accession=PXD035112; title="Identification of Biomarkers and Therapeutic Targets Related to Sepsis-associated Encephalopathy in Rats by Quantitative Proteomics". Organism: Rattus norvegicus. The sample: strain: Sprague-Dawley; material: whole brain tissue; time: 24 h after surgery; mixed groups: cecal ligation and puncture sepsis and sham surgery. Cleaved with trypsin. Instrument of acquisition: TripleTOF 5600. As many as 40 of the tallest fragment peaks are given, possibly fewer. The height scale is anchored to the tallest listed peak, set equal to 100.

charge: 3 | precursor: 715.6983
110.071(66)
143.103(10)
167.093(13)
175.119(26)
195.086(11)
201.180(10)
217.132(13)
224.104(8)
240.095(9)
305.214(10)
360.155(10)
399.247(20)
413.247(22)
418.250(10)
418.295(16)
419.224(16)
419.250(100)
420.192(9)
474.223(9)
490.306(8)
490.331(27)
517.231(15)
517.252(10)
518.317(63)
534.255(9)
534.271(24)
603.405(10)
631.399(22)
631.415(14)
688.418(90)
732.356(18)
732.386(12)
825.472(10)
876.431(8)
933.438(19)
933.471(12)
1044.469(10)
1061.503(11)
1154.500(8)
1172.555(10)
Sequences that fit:
1. (itraq8)-NVLGHMQQGGSPTPFDR, near certain
Modifications: an iTRAQ 8-plex tag on the N-terminus
Theoretical neutral mass: 2144.0740 Da
Cleavages seen: 11 of 16
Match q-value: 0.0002
Taxon: Rattus norvegicus
Observed mass: 2144.073 Da
Residues the ladder does not order: M6-Q7, G10-S11, P12-T13, P14-D16
Matched peaks:
110.07 → immonium H
167.09 → internal-GH-CO
175.12 → y1
195.09 → internal-GH
305.21 → cleaved tag
360.16 → internal-PFD
413.25 → b5^2
419.25 → b1
420.19 → y3-NH3
490.33 → a2
517.23 → y4-NH3
518.32 → b2
534.27 → y4
603.41 → a3
631.42 → b3
688.42 → b4
732.36 → y6
876.43 → y8
933.44 → y9
1044.47 → y10-NH3
1061.50 → y10
1172.56 → y11-NH3